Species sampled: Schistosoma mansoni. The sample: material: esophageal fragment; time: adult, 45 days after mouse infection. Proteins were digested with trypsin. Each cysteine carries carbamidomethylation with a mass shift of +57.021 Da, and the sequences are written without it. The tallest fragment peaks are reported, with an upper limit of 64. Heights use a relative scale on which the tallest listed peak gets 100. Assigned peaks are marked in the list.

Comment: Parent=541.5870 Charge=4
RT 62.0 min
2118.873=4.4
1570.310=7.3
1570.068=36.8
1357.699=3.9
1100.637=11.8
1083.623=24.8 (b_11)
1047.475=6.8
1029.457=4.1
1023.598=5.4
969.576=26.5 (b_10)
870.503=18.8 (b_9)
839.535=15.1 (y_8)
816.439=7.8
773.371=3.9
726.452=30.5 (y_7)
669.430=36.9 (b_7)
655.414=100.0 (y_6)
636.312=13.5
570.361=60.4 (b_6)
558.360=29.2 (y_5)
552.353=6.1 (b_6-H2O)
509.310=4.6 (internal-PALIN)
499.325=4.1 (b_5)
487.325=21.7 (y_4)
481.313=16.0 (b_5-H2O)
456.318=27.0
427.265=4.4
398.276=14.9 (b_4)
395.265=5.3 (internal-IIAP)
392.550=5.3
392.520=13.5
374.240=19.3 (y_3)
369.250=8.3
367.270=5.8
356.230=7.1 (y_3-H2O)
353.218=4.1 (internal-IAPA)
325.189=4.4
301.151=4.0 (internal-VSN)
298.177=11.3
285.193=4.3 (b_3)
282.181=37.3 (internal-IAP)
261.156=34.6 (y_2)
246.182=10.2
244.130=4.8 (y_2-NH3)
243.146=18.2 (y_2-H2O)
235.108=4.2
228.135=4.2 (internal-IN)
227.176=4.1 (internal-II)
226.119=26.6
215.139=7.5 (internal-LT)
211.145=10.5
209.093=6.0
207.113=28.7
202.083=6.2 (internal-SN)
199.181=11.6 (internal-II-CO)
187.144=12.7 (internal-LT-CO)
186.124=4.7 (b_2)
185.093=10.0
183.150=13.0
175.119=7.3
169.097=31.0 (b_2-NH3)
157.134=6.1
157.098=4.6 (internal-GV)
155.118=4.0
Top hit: KGVLTAVSNVNKIIAPALINK
ID confidence: 99%
Elemental formula: C98H175N27O27
Error: +1.8 ppm
Explained intensity: 67%
Bonds covered: 16 of 20
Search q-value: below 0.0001